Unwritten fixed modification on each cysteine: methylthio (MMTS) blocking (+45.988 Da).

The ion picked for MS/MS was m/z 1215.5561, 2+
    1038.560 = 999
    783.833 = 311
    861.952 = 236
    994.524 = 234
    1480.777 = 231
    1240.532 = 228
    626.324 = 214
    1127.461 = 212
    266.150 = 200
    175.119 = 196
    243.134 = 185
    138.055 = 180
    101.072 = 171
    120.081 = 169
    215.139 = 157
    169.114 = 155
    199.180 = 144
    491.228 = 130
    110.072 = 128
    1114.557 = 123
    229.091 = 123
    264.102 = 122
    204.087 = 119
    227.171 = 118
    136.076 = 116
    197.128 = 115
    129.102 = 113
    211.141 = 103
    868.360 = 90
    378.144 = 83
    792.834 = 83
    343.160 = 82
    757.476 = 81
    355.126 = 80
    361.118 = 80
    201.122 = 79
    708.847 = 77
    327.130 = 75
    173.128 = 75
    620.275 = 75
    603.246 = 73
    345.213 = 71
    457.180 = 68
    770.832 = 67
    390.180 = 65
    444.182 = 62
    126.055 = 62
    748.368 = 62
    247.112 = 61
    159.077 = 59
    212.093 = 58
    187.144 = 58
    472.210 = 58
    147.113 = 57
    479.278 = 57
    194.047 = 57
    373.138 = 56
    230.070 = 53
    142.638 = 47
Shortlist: {"EENLNMHQMLDQTLLELNNM": "good"}
Modifications: none
Molecular formula: C100H164N28O36S3
Calculated monoisotopic mass: 2429.1025 Da
Explained intensity: 25%
Cleavages seen: 9 of 19
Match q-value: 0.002
Marked peaks: imm. Q (101.072), imm. H (110.072), y2 (264.102), b3-H2O (355.126), y3-NH3 (361.118), b3 (373.138), y3 (378.144), y4 (491.228), y5-NH3 (603.246), y5 (620.275), b13-H2O^2 (783.833), b13^2 (792.834), b7 (868.360), b9 (1127.461), b10 (1240.532)

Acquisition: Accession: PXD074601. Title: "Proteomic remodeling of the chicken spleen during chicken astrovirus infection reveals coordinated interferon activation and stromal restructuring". The sample comes from Gallus gallus. The protease used was trypsin. The instrument used was Q Exactive.